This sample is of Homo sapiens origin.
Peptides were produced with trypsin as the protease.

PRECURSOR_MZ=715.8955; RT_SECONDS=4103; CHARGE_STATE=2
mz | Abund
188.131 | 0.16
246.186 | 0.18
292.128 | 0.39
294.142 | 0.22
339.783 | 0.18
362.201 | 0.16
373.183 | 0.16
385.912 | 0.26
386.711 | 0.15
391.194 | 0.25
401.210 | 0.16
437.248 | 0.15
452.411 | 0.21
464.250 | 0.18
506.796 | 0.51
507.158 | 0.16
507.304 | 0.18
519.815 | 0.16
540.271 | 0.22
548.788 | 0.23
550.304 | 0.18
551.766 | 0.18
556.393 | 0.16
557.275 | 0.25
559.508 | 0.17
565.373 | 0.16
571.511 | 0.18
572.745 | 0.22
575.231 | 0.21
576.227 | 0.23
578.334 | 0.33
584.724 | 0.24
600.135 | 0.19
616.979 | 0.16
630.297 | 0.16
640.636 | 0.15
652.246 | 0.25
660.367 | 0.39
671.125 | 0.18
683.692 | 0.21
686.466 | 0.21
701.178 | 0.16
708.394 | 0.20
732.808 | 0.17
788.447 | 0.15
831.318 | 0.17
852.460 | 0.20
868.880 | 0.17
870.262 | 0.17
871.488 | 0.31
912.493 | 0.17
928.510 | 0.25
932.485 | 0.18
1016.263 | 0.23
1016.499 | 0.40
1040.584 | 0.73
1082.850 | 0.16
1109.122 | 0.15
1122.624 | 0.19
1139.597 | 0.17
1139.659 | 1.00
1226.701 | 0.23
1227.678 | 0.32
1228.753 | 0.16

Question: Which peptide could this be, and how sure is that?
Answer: KNGAWTLVGIVSW
Est. probability: 0.98
Could also be: nothing close

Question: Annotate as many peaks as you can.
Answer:
y2: 292.128
y3: 391.194
y6: 660.367
b5: 557.275
b9^2+: 464.250
b10: 1040.584
b11: 1139.659
b12: 1226.701
y3-H2O: 373.183
b8-H2O: 852.460
b11-NH3: 1122.624

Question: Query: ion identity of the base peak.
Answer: At m/z 1139.659: b11, corresponding to the first 11 residues (KNGAWTLVGIV), charge 1+.

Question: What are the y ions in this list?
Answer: y2, y3 and y6.

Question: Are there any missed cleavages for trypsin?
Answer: Missed after K1; count 1.

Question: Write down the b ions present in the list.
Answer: b5, b9, b10, b11 and b12.